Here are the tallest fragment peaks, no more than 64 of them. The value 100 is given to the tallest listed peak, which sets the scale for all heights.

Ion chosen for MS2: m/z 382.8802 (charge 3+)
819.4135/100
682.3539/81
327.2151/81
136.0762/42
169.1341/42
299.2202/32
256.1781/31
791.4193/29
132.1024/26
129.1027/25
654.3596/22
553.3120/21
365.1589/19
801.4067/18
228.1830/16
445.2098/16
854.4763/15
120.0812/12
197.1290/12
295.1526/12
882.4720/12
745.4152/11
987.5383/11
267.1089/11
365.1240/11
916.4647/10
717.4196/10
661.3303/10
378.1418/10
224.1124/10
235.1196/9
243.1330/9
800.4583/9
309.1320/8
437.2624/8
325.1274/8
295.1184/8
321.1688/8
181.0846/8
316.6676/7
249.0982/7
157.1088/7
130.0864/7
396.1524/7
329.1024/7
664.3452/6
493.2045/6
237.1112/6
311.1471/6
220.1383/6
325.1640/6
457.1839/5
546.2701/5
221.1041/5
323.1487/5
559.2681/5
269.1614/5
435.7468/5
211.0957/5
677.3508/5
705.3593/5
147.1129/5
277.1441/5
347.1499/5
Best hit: RVAPEEHPVL - almost certain, 99%
PTMs: none; Error: -0.5 ppm; Share of listed intensity explained: 60%; Cleavages seen: 7 of 9; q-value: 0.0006
Ion assignments: {"132.10": "y1", "256.18": "b2", "327.22": "b3", "553.31": "b5", "682.35": "b6", "819.41": "b7", "916.46": "b8", "705.36": "y6-H2O", "664.35": "b6-H2O", "801.41": "b7-H2O", "228.18": "a2", "299.22": "a3", "654.36": "a6", "791.42": "a7", "169.13": "internal-PV-CO", "197.13": "internal-PV", "235.12": "internal-HP", "249.10": "internal-EH-H2O", "267.11": "internal-EH", "378.14": "internal-EEH-H2O", "396.15": "internal-EEH", "493.20": "internal-PEEH"}

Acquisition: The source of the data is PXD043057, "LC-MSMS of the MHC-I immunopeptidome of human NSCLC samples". The sample analysed here came from Homo sapiens. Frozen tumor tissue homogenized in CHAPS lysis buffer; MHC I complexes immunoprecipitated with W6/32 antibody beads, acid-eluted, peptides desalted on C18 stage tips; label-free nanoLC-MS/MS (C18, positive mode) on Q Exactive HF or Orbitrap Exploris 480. Sample conditions: material: lung tumor tissue; clinical group: non-small cell lung carcinoma; extract: MHC class I immunoprecipitation (W6/32), eluted peptides. Keep in mind that nobody digested this sample with a protease before measuring it.